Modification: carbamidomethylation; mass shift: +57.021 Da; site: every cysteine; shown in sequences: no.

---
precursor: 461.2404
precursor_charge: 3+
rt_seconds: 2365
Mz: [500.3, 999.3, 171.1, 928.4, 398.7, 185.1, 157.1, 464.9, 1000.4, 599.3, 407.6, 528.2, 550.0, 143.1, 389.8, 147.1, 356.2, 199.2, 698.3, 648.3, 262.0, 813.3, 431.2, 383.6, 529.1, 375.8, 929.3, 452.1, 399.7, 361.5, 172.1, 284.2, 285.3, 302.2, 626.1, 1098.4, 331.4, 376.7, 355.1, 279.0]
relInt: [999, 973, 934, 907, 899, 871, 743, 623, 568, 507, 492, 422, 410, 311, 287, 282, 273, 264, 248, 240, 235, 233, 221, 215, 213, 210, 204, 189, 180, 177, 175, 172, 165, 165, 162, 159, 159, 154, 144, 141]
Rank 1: IAVVADDVAHESR (firm, 99%)
PTMs: none | Formula: C58H96N18O21 | Calculated monoisotopic mass: 1380.6997 Da | Backbone bonds with an ion: 9 of 12 | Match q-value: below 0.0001 | Protein: 2-hydroxyglutaryl-CoA dehydratase D-component (hgdB, D6GTN6) | Position in protein: 256-268 | Order not fixed by the main ion series: I1-A2, H10-E11, S12-R13
Matched peaks:
- 157.1: a2 or y1-H2O
- 185.1: b2
- 262.0: y2
- 284.2: b3
- 407.6: y7^2+
- 464.9: y8^2+
- 500.3: y9^2+
- 528.2: y4
- 550.0: y10^2+
- 599.3: y5
- 698.3: y6
- 813.3: y7
- 928.4: y8
- 929.3: y8 isotope
- 999.3: y9
- 1000.4: y9 isotope
- 1098.4: y10

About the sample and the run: Species sampled: Filifactor alocis. Experimental condition: material: cells; medium: fastidious anaerobe agar; time: 3 days; extract: tryptic digest (PreOmics iST). Digestion was done with trypsin. MS instrument: Orbitrap Fusion | fragmentation: HCD. MS2 resolution: low (0.5 m/z tolerance).